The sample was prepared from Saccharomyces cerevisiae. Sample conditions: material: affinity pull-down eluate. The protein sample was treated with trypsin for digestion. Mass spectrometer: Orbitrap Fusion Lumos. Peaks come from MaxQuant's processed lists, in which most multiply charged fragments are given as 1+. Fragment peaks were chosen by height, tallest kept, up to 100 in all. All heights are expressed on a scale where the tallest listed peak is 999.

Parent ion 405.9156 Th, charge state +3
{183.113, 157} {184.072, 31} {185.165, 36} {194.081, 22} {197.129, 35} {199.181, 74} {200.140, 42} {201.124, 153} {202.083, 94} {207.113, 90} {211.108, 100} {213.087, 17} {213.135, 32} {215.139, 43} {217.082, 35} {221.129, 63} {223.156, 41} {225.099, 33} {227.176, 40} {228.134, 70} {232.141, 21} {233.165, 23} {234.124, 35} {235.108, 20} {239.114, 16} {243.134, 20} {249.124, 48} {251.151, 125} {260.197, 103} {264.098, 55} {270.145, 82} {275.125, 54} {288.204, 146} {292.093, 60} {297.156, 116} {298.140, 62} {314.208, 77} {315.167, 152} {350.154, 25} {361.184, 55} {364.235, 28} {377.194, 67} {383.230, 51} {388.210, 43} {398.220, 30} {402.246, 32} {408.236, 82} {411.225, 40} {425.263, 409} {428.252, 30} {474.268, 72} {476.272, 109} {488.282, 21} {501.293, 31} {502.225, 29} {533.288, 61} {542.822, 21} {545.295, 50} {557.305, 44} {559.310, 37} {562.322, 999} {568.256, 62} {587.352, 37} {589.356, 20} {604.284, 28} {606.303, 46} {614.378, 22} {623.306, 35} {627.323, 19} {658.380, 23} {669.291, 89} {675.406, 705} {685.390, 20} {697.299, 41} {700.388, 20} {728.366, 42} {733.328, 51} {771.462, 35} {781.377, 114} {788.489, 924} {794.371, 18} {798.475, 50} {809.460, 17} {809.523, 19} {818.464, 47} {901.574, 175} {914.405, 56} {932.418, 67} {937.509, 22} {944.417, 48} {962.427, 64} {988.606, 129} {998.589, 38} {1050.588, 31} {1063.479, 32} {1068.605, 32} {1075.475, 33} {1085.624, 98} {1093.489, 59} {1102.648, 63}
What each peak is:
183.113	int SI-H2O
184.072	int NS-H2O
199.181	int IL-CO
200.140	a2
201.124	int SI
202.083	int NS
211.108	b2-NH3
213.135	y3^2+
223.156	int LH-CO
227.176	int IL
228.134	b2
251.151	int LH
275.125	int HH
288.204	y2
297.156	b3-H2O
298.140	b3-NH3
314.208	int SIL
315.167	b3
364.235	int LLH
388.210	int LHH
408.236	y3-NH3
411.225	b4-NH3
425.263	y3
428.252	b4
501.293	int LLHH
542.822	y9-H2O^2+
545.295	y4-NH3
562.322	y4
658.380	y5-NH3
675.406	y5
771.462	y6-NH3
788.489	y6
901.574	y7
988.606	y8
1085.624	y9-NH3
1102.648	y9
Leading candidate: LNSILLHHIR 0.99
Calculated monoisotopic mass: 1214.7248 Da | Precursor mass error: +0.2 ppm | Share of listed intensity explained: 66% | Backbone bonds with an ion: 8 of 9 | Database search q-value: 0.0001 | Organism: Saccharomyces cerevisiae | Order taken from the database: I9-R10